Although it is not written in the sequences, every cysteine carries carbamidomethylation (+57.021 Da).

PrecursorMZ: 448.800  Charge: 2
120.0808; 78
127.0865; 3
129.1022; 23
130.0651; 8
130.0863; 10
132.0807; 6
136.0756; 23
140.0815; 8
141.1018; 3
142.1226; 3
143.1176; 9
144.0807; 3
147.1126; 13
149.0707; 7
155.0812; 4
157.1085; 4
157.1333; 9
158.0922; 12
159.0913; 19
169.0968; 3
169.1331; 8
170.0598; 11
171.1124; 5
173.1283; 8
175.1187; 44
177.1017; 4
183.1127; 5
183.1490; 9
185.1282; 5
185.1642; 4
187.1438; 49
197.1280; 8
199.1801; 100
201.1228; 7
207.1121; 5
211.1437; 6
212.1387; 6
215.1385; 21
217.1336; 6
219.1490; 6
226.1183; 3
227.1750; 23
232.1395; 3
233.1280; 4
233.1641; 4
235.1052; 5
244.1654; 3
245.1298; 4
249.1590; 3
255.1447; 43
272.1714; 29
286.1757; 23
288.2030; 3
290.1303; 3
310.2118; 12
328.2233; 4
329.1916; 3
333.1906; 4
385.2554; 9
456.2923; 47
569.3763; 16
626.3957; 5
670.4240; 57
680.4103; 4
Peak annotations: y1 +R at 175.1187, y2 +P at 272.1714, y3 +I at 385.2554, y4 +A at 456.2923, y5 +I at 569.3763, y6 +T at 670.4240, b2 +LI at 227.1750, b3 +T at 328.2233, y1-H2O at 157.1085, y1-NH3 at 158.0922, y2-NH3 at 255.1447, b3-H2O at 310.2118, a2 at 199.1801, internal-IA-CO at 157.1333, internal-IP-CO at 183.1490, internal-IA at 185.1282, internal-IT-CO at 187.1438, internal-IT-H2O at 197.1280, internal-IP at 211.1437, internal-IT at 215.1385, internal-TIA at 286.1757
Peptide candidates:
1. LITIAIPR [possible, 50%]
2. LITLALPR [possible, 50%]

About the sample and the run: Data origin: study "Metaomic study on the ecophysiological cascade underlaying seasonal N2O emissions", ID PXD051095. The proteins were cleaved with trypsin. Instrument and fragmentation method: Q Exactive Plus, HCD.